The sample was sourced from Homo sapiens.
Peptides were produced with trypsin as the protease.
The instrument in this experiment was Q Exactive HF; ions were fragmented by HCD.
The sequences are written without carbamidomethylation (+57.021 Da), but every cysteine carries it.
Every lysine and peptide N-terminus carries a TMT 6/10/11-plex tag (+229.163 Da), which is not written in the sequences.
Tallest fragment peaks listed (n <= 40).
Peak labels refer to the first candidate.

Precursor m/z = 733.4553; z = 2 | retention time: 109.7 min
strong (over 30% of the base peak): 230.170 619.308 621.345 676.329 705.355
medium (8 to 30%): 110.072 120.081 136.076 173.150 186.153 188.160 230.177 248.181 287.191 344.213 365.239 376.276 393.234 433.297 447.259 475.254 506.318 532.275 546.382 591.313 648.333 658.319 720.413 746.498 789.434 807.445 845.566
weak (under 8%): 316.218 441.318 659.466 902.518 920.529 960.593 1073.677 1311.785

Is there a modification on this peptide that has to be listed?
Nope.

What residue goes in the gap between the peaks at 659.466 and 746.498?
The gap comes to 87.032. The residue that fits is serine (S), residue mass 87.032.

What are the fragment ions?
376.276 is y1, 433.297 is y2, 546.382 is y3, 659.466 is y4, 746.498 is y5, 845.566 is y6, 960.593 is y7, 1073.677 is y8, 393.234 is b1, 506.318 is b2, 621.345 is b3, 720.413 is b4, 807.445 is b5, 920.529 is b6, 789.434 is b5-H2O, 902.518 is b6-H2O, 365.239 is a1, 136.076 is immonium Y, 230.170 is intact tag

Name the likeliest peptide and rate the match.
1) YLDVSILGK, confident

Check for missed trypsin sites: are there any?
No missed sites.